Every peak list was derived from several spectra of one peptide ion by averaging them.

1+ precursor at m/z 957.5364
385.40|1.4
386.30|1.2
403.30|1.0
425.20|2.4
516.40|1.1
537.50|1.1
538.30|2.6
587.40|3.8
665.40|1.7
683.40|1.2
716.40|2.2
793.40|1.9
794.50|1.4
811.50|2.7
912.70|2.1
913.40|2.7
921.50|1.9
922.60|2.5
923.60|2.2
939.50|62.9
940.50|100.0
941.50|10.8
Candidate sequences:
- QIEALQQK	99%
Modified residues: none; Chemical formula: C41H72N12O14; Calculated mass: 956.5291 Da; Source protein: Aconitate hydratase B (acnB, P36683); Organism: Escherichia coli
What each peak is:
mz,ion
587.40,y5
716.40,y6
939.50,parent-18
940.50,parent-17

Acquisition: Sample species: Escherichia coli. Peptide fragmentation: CID. Fragment tolerance: 0.5 m/z.